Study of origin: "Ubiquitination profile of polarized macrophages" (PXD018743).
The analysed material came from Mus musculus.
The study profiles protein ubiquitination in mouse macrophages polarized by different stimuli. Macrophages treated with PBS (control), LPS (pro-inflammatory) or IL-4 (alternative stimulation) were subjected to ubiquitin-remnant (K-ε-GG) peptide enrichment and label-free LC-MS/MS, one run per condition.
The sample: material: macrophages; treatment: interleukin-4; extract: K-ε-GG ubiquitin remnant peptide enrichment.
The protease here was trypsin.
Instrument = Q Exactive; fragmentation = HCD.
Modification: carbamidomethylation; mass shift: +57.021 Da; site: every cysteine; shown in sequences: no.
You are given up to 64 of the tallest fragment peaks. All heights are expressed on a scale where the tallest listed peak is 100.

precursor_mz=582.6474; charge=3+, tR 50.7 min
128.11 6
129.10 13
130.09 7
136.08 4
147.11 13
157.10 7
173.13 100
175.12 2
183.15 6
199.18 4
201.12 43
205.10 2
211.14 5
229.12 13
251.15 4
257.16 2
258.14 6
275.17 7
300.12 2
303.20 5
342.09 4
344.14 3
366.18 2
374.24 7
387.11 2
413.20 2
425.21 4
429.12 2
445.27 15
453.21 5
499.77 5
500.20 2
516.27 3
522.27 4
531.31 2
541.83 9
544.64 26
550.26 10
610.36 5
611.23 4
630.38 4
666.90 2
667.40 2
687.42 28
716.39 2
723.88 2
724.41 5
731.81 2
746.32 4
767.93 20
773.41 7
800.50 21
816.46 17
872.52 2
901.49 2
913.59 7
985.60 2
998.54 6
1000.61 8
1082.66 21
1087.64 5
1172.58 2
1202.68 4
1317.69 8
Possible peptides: {"TVVEDDSSLIK[GG]AVQK": "high"}
Chemical formula: C74H128N20O28
Error: -0.2 ppm
Residues the ladder does not order: T1-V2
Peaks accounted for: 129.10 is y1-H2O, 130.09 is y1-NH3, 147.11 is y1, 173.13 is a2, 201.12 is b2, 229.12 is internal VE, 257.16 is y2-H2O, 258.14 is y2-NH3, 275.17 is y2, 344.14 is internal VED, 374.24 is y3, 445.27 is y4, 687.42 is y5, 723.88 is y12++, 746.32 is b7, 773.41 is y13++, 800.50 is y6, 913.59 is y7, 1000.61 is y8, 1087.64 is y9, 1202.68 is y10, 1317.69 is y11